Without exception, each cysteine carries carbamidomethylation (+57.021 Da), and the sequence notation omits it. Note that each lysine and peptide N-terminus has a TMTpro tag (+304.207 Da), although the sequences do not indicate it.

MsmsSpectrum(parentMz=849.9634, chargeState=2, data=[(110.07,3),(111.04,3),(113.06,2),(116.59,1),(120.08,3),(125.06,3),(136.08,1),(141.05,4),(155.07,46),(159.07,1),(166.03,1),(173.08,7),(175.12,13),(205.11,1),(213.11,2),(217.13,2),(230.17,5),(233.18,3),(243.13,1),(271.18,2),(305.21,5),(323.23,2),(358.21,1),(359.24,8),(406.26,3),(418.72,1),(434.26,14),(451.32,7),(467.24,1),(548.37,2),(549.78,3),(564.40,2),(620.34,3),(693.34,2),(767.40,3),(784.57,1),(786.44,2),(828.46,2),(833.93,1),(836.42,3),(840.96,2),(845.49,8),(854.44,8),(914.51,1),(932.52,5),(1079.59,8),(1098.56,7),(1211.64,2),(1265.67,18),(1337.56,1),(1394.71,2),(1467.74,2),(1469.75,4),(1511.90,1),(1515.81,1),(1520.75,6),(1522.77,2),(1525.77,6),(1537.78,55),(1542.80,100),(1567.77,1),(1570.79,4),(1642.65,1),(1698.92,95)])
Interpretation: EWFSPFLEALR 99%
Mods: only the fixed ones | Formula: C76[13C]7H120N16[15N]2O20 | Calculated mass: 1697.9102 Da | Share of listed intensity explained: 41% | Bonds covered: 8 of 10 | Protein: RNA helicase (IFIH1, A0A9F2N9Q1) | Position in protein: 179-189 | Measured neutral mass: 1697.912 Da
Ions assigned: 1698.92 [precursor] | 1265.67 [y10] | 434.26 [b1] | 175.12 [y1] | 845.49 [y7] | 854.44 [b4] | 1079.59 [y9] | 359.24 [y3] | 1098.56 [b6] | 932.52 [y8] | 305.21 [cleaved tag] | 620.34 [b2] | 836.42 [b4-H2O] | 767.40 [b3] | 406.26 [a1] | 120.08 [F immonium] | 271.18 [y2-NH3] | 828.46 [y7-NH3] | 840.96 [precursor-H2O++] | 1211.64 [b7] | 914.51 [y8-H2O] | 358.21 [PFL internal]

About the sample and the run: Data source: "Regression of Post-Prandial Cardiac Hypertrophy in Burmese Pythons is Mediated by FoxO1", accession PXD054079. The sample was sourced from Python bivittatus. Sample details: material: heart ventricle tissue; mixed: pooled feeding timepoints (TMT multiplex). Digestion of the proteins employed trypsin. Note that the instrument was Q Exactive HF-X. These are deconvoluted peaks, so an ion of higher charge, the precursor included, can appear at its 1+ m/z.